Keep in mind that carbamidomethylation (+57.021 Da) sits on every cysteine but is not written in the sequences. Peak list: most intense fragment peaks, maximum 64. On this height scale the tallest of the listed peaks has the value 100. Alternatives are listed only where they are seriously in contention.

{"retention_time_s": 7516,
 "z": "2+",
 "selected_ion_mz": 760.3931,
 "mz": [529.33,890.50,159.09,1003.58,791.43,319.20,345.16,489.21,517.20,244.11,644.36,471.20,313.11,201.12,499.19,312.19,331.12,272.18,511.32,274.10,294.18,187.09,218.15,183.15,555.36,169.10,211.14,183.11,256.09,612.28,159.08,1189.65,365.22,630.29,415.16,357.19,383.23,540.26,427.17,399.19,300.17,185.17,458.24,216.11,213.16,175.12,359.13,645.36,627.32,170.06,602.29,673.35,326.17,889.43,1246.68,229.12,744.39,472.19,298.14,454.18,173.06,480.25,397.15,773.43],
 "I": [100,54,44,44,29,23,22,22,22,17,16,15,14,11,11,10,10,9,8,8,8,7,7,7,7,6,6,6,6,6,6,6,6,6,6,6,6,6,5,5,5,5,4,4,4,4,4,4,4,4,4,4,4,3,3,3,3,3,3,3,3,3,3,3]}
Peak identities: 218.15 y(2), 319.20 y(3), 529.33 y(5), 644.36 y(6), 791.43 y(7), 890.50 y(8), 1003.58 y(9), 1189.65 y(10), 1246.68 y(11), 173.06 b(2), 274.10 b(3), 331.12 b(4), 517.20 b(5), 630.29 b(6), 201.12 y(2)-NH3, 511.32 y(5)-H2O, 256.09 b(3)-H2O, 313.11 b(4)-H2O, 499.19 b(5)-H2O, 612.28 b(6)-H2O, 489.21 a(5), 602.29 a(6), 159.08 int(TG), 183.15 int(PL-CO), 185.17 int(IV-CO), 211.14 int(PL), 213.16 int(IV), 216.11 int(GW-CO), 244.11 int(GW), 272.18 int(WI-CO), 294.18 int(PLT-H2O), 300.17 int(WI), 312.19 int(PLT), 326.17 int(DPL), 345.16 int(TGW), 357.19 int(GWI), 383.23 int(PLTA), 458.24 int(TGWI), 159.09 Imm-W
Ranking: {"GDTGWIVFDPLTAK": "very high"}
Monoisotopic mass: 1518.7718 Da

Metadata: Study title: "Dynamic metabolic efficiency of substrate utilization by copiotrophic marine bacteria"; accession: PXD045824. The study covers Alteromonas macleodii and Ruegeria pomeroyi DSS-3. Sample conditions: strain: DSS-3; material: cells; medium: acetate. The proteins had been digested by trypsin. Data were collected on Orbitrap Fusion.